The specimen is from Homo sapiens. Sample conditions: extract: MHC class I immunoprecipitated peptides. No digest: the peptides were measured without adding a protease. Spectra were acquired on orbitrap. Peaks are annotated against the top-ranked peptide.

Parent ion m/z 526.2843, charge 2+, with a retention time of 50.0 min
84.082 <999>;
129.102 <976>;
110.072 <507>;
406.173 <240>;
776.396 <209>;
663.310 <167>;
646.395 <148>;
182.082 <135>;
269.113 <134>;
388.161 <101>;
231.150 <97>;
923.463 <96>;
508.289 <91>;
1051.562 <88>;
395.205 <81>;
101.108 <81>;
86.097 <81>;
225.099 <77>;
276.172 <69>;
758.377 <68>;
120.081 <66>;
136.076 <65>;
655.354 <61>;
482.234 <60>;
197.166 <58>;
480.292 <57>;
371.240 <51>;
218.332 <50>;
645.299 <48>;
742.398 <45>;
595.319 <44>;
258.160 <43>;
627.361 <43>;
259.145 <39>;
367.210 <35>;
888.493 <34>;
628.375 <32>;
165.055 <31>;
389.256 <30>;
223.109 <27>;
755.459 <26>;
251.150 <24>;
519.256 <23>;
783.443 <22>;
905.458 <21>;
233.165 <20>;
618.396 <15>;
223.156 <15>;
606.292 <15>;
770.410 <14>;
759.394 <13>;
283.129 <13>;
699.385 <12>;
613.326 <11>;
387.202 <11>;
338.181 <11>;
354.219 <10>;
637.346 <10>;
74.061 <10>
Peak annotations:
ion	m/z
y1+	182.082
y2+	269.113
y3+	406.173
y4+	519.256
y5+	606.292
y6+	663.310
y7+	776.396
y8+	923.463
b2+	276.172
b3+	389.256
b6+	646.395
b7+	783.443
y3-H2O+	388.161
y6-H2O+	645.299
y7-H2O+	758.377
y8-H2O+	905.458
b2-H2O+	258.160
b2-NH3+	259.145
b3-H2O+	371.240
b6-H2O+	628.375
a1+	101.108
a6+	618.396
a7+	755.459
precursor+	1051.562
int(LH-CO)	223.156
int(HS)	225.099
int(LH)	251.150
int(SLH)	338.181
int(GSLH)	395.205
imm. K-NH3	84.082
imm. L/I	86.097
imm. H	110.072
imm. F	120.081
imm. Y	136.076
Best hit: KFIGSLHSY (confidence 99%)
Formula: C50H74N12O13; Intensity explained: 68%; Backbone bonds with an ion: 8 of 8; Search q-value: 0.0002; Protein: Peroxynitrite isomerase THAP4 (THAP4, Q8WY91); Location: 230-238; Protein's organism: Homo sapiens; Precursor neutral mass: 1050.554 Da